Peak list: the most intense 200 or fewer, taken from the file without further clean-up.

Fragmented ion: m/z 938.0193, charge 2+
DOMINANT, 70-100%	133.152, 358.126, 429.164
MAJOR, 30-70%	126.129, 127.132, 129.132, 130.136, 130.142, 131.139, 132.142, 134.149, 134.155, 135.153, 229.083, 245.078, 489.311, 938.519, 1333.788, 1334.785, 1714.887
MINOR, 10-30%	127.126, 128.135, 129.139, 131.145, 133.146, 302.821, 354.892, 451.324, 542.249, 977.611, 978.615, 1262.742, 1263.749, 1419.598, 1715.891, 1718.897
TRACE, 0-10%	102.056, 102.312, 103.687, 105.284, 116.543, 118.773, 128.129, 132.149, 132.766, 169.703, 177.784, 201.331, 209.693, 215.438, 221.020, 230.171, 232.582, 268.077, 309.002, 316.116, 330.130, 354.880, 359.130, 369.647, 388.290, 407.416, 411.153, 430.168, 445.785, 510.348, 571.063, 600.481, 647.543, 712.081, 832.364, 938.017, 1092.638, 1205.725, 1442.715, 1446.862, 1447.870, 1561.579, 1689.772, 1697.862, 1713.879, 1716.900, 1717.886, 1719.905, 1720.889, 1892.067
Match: (ac)-ADEALAGLDEGALRK(tmtpro)
Assignment confidence: near certain, 99%
Molecular formula: C74[13C]7H136N20[15N]2O28; Calculated mass: 1874.0070 Da; Matched intensity: 75%; Backbone bonds with an ion: 9 of 14; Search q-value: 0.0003; Source protein: Smoothelin (Smtn, Q921U8); Position in protein: 2-16; Species: Mus musculus; Precursor neutral mass: 1874.024 Da; Order taken from the database: A1-D2, E10-R14
Assignments: 451.324 y1 | 977.611 y6 | 1092.638 y7 | 1205.725 y8 | 1262.742 y9 | 1333.788 y10 | 1446.862 y11 | 229.083 b2 | 358.126 b3 | 429.164 b4 | 542.249 b5 | 411.153 b4-H2O | 330.130 a3 | 938.017 precursor^2+ | 245.078 internal DE | 316.116 internal DEA | 102.056 imm. E | 126.129 reporter ion | 127.126 reporter ion | 127.132 reporter ion | 128.129 reporter ion | 128.135 reporter ion | 129.132 reporter ion | 129.139 reporter ion | 130.136 reporter ion | 130.142 reporter ion | 131.139 reporter ion | 131.145 reporter ion | 132.142 reporter ion | 132.149 reporter ion | 133.146 reporter ion | 133.152 reporter ion | 134.149 reporter ion | 134.155 reporter ion | 135.153 reporter ion | 359.130 b3 13C | 430.168 b4 13C | 978.615 y6 13C | 1263.749 y9 13C | 1334.785 y10 13C | 1447.870 y11 13C

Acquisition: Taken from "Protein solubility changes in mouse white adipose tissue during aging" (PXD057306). Origin (species): Mus musculus. The study examines how protein solubility (the insoluble proteome) changes in mouse white adipose tissue with aging. Soluble and insoluble tissue fractions were labeled with 18-plex TMT, pooled into one mix, and analyzed as a series of basic pH reverse phase fractions. Sample conditions: run type: fraction series; material: white adipose tissue; fraction: basic pH reverse phase fraction 19. The protein sample was treated with trypsin for digestion. Peptides were fragmented with HCD and the spectra were recorded on Q Exactive HF.